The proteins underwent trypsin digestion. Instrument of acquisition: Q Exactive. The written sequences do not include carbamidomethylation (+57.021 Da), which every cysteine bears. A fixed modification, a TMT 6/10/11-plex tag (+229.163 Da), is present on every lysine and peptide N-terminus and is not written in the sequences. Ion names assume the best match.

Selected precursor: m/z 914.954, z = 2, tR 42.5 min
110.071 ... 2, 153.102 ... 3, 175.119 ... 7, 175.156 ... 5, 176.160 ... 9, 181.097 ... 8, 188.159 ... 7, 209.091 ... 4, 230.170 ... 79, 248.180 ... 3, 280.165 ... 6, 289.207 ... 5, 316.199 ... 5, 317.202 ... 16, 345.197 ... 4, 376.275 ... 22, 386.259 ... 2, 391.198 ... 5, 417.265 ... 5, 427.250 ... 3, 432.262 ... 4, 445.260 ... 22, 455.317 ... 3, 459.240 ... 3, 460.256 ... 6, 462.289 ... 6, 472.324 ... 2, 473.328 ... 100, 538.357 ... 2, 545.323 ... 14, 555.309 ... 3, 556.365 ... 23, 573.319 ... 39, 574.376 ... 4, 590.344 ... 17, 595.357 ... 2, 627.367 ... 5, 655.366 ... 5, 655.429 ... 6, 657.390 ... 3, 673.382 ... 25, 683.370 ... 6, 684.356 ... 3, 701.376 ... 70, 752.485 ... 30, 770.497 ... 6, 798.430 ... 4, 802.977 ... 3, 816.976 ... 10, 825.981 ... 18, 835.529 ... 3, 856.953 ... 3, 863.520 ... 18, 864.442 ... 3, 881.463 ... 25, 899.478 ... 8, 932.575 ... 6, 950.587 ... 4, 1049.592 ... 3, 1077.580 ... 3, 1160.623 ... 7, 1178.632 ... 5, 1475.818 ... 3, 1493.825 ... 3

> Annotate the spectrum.
y1 at 376.275; y2 at 473.328; b1 at 317.202; b2 at 445.260; b3 at 573.319; b4 at 701.376; b5 at 798.430; y2-H2O at 455.317; y3-H3PO4 at 556.365; y4-H3PO4 at 655.429; y5-H3PO4 at 752.485; b2-H2O at 427.250; b3-H2O at 555.309; b4-H2O at 683.370; b4-NH3 at 684.356; b6-H3PO4 at 881.463; b8-H3PO4 at 1077.580; a1 at 289.207; a2 at 417.265; a3 at 545.323; a4 at 673.382; whole tag at 230.170

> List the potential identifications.
SQQQPT[Phospho]PVT[Phospho]PK (99%)

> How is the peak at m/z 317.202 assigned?
Assignment for m/z 317.202: b1, i.e. the first residue (S), charge 1+.

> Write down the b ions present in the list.
b1, b2, b3, b4 and b5.

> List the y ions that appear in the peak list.
y1 and y2.